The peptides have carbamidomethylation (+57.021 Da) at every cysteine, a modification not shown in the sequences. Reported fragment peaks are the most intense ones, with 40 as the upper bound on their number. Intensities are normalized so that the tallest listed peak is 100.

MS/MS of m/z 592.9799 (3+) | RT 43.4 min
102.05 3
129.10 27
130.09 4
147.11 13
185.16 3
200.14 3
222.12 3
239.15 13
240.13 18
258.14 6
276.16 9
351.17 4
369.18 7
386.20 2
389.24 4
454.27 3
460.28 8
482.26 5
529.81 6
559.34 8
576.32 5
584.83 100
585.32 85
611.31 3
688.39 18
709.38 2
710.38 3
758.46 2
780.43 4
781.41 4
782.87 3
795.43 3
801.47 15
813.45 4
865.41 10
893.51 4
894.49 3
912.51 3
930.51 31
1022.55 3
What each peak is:
  147.11 y1 +K
  865.41 y8
  200.14 b2 +AK
  813.45 b8
  912.51 b9 +V
  129.10 y1-H2O
  130.09 y1-NH3
  795.43 b8-H2O
  894.49 b9-H2O
  102.05 immonium E
Best hit: AKLLNGDTVGSAEDMKK - strong, 90%
Mods: none
Chemical formula: C74H129N21O27S
Error: +5.1 ppm
Observed mass: 1775.918 Da
Probable co-eluting peptide: QKEIEVAIEK, 2+, precursor 593.84. Ions: y2 276.16, b3 386.20, y3 389.24, y4 460.28, y5 559.34, y6 688.39, y7 801.47, y8 930.51

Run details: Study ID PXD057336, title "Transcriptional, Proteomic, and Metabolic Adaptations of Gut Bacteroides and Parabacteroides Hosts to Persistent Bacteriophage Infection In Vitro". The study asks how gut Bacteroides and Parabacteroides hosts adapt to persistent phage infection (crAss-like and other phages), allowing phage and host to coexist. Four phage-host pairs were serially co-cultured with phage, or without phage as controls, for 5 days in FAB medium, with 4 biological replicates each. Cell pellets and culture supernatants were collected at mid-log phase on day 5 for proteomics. The protease here was trypsin. Spectra were recorded on Orbitrap Exploris 480 using HCD fragmentation.